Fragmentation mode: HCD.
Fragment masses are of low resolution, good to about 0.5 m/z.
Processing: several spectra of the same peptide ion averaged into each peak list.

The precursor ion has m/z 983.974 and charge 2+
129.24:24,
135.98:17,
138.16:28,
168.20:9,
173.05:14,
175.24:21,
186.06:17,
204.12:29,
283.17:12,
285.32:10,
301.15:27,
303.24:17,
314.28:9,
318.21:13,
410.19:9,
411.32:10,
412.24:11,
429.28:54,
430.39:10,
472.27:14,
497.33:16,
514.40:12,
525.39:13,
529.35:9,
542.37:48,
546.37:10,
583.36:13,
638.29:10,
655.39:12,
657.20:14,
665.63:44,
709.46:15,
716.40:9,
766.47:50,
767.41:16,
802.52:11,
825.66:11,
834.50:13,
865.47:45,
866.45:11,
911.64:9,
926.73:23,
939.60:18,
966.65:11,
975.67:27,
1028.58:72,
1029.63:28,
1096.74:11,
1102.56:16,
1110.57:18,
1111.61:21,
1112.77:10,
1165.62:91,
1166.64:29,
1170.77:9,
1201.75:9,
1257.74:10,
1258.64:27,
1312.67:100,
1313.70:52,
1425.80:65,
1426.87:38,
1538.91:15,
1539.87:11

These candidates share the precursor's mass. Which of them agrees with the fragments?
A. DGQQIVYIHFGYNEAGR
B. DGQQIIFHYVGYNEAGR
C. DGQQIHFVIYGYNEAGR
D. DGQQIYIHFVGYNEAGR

The peptide is DGQQIIFHYVGYNEAGR (B). b and y ions that find a matching peak: 15 for A, 25 for B, 14 for C and 16 for D.

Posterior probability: 99%
Fragment assignments:
b2+: 173.05
y1+: 175.24
b3-H2O+: 283.17
y3-H2O+: 285.32
b3+: 301.15
y3+: 303.24
b4-H2O+: 411.32
b4-NH3+: 412.24
b4+: 429.28
b4+ M+1: 430.39
a5+: 514.40
b5-NH3+: 525.39
y5-NH3+: 529.35
b5+: 542.37
y5+: 546.37
y10++: 583.36
b6+: 655.39
y6+: 709.46
y7+: 766.47
y7+ M+1: 767.41
b7+: 802.52
y8+: 865.47
y8+ M+1: 866.45
y16++: 926.73
b8+: 939.60
y9+: 1028.58
y9+ M+1: 1029.63
b9+: 1102.56
y10+: 1165.62
y10+ M+1: 1166.64
b10+: 1201.75
b11+: 1258.64
y11+: 1312.67
y11+ M+1: 1313.70
y12+: 1425.80
y12+ M+1: 1426.87
y13+: 1538.91
y13+ M+1: 1539.87